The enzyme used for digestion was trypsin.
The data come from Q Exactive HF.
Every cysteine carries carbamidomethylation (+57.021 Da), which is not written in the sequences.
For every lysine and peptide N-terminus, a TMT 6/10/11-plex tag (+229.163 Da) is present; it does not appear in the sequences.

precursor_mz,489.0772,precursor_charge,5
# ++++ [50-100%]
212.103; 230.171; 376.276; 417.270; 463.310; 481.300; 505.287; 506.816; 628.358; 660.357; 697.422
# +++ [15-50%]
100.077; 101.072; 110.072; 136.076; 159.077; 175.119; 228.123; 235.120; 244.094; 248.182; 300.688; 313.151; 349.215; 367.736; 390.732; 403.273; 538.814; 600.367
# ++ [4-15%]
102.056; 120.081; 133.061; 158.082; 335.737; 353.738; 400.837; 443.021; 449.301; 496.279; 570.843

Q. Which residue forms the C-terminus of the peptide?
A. Lysine (K)

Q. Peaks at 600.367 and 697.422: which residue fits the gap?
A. Delta = 97.055; match: proline (P) (residue mass 97.053).

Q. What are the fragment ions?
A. 376.276 (y1); 463.310 (y2); 600.367 (y3); 300.688 (y3++); 697.422 (y4); 349.215 (y4++); 505.287 (y7++); 367.736 (b2++); 417.270 (b3++); 481.300 (b4++); 538.814 (b5++); 660.357 (b7++); 390.732 (y5-H2O++); 496.279 (y7-H2O++); 212.103 (internal-PN); 235.120 (internal-PH); 244.094 (internal-QD); 313.151 (internal-PNT); 101.072 (imm Q); 110.072 (imm H); 230.171 (intact tag)

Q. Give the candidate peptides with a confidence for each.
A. M[Oxidation]KVQDQDLPNTPHSK
Conf.: confident, 99%

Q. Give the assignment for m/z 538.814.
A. The ion observed at m/z 538.814 is b5++. It represents the first 5 residues (MKVQD), charge 2+.